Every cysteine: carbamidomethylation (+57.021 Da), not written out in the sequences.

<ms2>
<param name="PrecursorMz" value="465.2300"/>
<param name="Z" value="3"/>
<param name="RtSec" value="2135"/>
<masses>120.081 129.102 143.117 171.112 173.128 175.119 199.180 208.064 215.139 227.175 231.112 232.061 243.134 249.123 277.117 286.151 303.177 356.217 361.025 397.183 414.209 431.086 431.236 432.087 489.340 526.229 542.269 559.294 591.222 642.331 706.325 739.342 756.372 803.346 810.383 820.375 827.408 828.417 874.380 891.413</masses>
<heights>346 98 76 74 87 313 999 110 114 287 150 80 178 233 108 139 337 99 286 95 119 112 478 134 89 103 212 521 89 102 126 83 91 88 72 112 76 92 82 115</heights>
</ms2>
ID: IIEFANM[Oxidation]QQQR
Reliability: probable
Other contenders: n/a
Modified residues: oxidation on M7; Chemical formula: C59H96N18O19S; Calculated monoisotopic mass: 1392.6820 Da; Error: -9.9 ppm; Bond coverage: 9 of 10; Source protein: Meiosis-specific nuclear structural protein 1 (MNS1, Q8NEH6); Position in protein: 270-280; Species: Homo sapiens; Precursor neutral mass: 1392.668 Da
Fragment annotation:
* 175.119 = y1 +R
* 303.177 = y2 +Q
* 431.236 = y3 +Q
* 559.294 = y4 +Q
* 706.325 = y5 +M[Oxidation]
* 820.375 = y6 +N
* 891.413 = y7 +A
* 227.175 = b2 +II
* 356.217 = b3 +E
* 286.151 = y2-NH3
* 414.209 = y3-NH3
* 542.269 = y4-NH3
* 642.331 = y5-CH4SO
* 756.372 = y6-CH4SO
* 803.346 = y6-NH3
* 827.408 = y7-CH4SO
* 874.380 = y7-NH3
* 199.180 = a2
* 215.139 = IE-CO internal
* 243.134 = IE internal
* 249.123 = EF-CO internal
* 277.117 = EF internal
* 120.081 = imm F

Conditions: This one is from Homo sapiens. Enzyme used for proteolysis: trypsin. How were the ions fragmented? By HCD.